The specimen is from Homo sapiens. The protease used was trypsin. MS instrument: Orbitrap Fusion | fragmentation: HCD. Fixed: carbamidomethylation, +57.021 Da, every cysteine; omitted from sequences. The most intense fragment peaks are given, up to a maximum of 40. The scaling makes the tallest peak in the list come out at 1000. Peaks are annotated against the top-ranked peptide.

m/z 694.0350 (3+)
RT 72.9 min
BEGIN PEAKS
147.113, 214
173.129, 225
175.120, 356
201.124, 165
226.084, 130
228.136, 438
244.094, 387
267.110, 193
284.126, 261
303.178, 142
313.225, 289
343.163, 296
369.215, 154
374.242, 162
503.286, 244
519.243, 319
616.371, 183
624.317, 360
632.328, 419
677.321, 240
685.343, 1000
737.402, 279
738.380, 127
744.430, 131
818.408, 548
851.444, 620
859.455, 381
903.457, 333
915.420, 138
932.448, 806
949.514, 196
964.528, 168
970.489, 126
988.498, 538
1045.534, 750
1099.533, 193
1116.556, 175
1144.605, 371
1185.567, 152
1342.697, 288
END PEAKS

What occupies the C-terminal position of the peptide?
Lysine [K].

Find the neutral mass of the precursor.
The expression (m/z − 1.00728) × 3 evaluates to 2079.083 Da.

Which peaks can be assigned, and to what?
147.113 -> y1 +K | 374.242 -> y3 +NL | 503.286 -> y4 +E | 616.371 -> y5 +I | 744.430 -> y6 +Q | 859.455 -> y7 +D | 988.498 -> y8 +E | 1116.556 -> y9 +Q | 267.110 -> b2 +EH | 624.317 -> b5 +PFI | 737.402 -> b6 +L | 851.444 -> b7 +N | 964.528 -> b8 +L | 970.489 -> y8-H2O | 1099.533 -> y9-NH3

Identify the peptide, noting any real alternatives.
EHPFILNLQEDQIENLK (confidence 99%)

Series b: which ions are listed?
b2, b5, b6, b7 and b8.

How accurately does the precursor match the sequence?
Taking 694.0285 as the calculated m/z, the error equals +9.4 ppm.

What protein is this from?
Probable ATP-dependent RNA helicase DDX59 (DDX59, Q5T1V6), residues 170 to 186.

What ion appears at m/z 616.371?
m/z 616.371 is y5: the last 5 residues (IENLK), charge 1+.